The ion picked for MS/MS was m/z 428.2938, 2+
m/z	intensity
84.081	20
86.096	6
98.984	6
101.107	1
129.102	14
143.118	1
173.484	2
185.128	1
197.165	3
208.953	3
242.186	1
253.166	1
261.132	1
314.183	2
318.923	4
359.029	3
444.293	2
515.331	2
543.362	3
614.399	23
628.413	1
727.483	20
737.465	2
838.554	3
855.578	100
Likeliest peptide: KLAVIRGV
Posterior probability: 0.99
Competing matches: none
Mods: none
Explained intensity: 79%
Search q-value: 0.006
Residues the ladder does not order: I5-V8
Ion assignments:
855.578,prec
614.399,y6
727.483,y7
84.081,imm(K-NH3)
86.096,imm(L/I)
543.362,y5
444.293,y4
314.183,y3-NH3
101.107,a1
242.186,b2

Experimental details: Taxonomy: Homo sapiens. Sample details: run type: fraction series; strain: SK-N-MC expressing HLA-A*02:01; material: cells; health: Ewing sarcoma; treatment: untreated; extract: HLA class I peptides (bb7.2 immunoprecipitation); fraction: 8. The peptides went into the measurement without being digested by a protease. Analysis was carried out on Orbitrap Fusion.